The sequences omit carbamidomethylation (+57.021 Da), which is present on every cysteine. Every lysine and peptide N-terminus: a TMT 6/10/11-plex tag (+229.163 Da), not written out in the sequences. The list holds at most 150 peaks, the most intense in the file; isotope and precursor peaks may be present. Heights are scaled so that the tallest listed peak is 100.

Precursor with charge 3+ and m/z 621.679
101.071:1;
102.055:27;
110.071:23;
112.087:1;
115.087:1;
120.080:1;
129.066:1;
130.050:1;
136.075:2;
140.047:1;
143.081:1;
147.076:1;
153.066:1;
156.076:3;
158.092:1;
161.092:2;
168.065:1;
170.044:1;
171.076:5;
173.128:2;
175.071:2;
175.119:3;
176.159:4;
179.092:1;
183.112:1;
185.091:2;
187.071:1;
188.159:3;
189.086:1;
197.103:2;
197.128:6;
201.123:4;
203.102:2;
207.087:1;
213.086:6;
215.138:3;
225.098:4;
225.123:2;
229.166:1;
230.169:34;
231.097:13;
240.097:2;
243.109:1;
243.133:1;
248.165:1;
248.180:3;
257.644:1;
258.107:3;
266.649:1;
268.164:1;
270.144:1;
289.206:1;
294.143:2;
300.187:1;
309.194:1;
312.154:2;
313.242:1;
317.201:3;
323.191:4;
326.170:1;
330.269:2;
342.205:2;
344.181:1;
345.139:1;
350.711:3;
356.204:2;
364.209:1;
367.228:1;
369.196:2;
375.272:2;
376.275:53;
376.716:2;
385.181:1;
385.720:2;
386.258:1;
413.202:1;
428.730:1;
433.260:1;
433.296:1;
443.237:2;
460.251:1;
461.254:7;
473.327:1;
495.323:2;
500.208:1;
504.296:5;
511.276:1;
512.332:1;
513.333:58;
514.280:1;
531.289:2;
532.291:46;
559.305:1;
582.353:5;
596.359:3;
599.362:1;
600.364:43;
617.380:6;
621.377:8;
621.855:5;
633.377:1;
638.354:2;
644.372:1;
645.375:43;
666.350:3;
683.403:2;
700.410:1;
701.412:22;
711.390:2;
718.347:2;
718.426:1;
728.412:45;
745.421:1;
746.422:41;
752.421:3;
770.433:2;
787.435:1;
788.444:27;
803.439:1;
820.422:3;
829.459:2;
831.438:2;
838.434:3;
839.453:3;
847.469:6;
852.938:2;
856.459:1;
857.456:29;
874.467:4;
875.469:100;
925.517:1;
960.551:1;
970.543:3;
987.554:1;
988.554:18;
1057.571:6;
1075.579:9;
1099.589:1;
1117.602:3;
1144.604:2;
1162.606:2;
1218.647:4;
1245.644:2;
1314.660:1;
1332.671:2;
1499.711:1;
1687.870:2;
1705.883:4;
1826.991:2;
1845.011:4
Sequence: SGSAITEISSTSHK (confidence 99%)
Mods: only the fixed ones | Calculated mass: 1862.0151 Da | Intensity explained: 83% | Protein: von Willebrand factor A domain-containing protein 5A (NEMVEDRAFT_v1g234280, A7RNW3) | Location: 185-198 | Organism: Nematostella vectensis | Observed mass: 1862.015 Da | Residues the ladder does not order: G2-S3
Fragment matches:
102.055 imm E
110.071 imm H
147.076 internal SS-CO
161.092 internal ST-CO
171.076 internal ST-H2O
173.128 internal IS-CO
175.071 internal SS
183.112 internal IS-H2O
189.086 internal ST
197.103 internal SH-CO
197.128 internal IT-H2O
201.123 internal IS
203.102 internal TE-CO
207.087 internal SH-H2O
213.086 internal TE-H2O
215.138 internal IT
225.098 internal SH
225.123 internal EI-H2O
230.169 tag ion
231.097 internal TE
243.133 internal EI
289.206 a1+
317.201 b1+
326.170 internal ITE-H2O
342.205 y4-H2O++
344.181 internal ITE
376.275 y1+
385.720 y5-H2O++
433.260 a3+
461.254 b3+
495.323 y2-H2O+
504.296 a4+
513.333 y2+
514.280 b4-H2O+
532.291 b4+
559.305 y8++
582.353 y3-H2O+
600.364 y3+
617.380 a5+
645.375 b5+
683.403 y4-H2O+
701.412 y4+
718.426 a6+
728.412 b6-H2O+
746.422 b6+
770.433 y5-H2O+
788.444 y5+
847.469 a7+
857.456 b7-H2O+
875.469 b7+
960.551 a8+
970.543 b8-H2O+
988.554 b8+
1057.571 b9-H2O+
1075.579 b9+
1099.589 y8-H2O+
1117.602 y8+
1144.604 b10-H2O+
1162.606 b10+
1218.647 y9+
1245.644 b11-H2O+
1332.671 b12-H2O+

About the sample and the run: The sample derives from Nematostella vectensis. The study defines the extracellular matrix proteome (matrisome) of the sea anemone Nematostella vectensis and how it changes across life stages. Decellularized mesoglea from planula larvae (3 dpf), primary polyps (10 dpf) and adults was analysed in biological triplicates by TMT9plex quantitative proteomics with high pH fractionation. The sample: material: decellularized mesoglea (extracellular matrix). The peptides come from proteins digested with trypsin. The instrument was Q Exactive.